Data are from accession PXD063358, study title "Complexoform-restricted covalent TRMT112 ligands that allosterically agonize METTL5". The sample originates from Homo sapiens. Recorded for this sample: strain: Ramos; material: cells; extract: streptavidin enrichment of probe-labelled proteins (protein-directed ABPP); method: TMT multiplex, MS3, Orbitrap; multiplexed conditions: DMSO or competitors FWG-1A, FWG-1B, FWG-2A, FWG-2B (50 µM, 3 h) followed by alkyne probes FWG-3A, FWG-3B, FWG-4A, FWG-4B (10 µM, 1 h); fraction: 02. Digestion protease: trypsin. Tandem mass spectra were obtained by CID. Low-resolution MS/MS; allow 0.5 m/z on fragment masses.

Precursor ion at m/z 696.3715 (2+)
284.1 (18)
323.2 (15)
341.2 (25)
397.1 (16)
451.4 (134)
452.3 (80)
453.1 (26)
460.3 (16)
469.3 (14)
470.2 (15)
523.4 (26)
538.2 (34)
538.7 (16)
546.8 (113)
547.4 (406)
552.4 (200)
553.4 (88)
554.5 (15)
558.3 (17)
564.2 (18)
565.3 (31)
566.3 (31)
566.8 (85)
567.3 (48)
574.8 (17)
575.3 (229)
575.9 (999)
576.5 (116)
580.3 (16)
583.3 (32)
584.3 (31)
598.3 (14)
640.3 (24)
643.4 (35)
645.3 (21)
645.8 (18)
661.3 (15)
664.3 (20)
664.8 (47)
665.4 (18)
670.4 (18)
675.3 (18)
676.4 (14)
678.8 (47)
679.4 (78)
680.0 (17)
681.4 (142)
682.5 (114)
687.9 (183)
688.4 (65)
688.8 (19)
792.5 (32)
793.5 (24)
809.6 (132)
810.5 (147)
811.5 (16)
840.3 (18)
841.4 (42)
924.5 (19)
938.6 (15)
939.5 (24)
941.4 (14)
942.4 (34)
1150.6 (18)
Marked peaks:
mz,ion
451.4,y1+
546.8,y7++
552.4,y2+
553.4,y2+ isotope
565.3,b6-H2O+
575.3,y8++
583.3,b6+
681.4,y3+
792.5,y4-NH3+
809.6,y4+
Best hit: LEGPGEQETK(tmtpro)
Confidence: 99%
Molecular formula: C53[13C]7H99N13[15N]2O22
Precursor error: +1.4 ppm
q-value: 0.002
Source protein: Equilibrative nucleoside transporter 1 (SLC29A1, Q99808)
Protein positions: 240-249
Taxon: Homo sapiens
Neutral mass: 1390.728 Da
Residues whose order the peaks leave open: L1-E2, P4-E6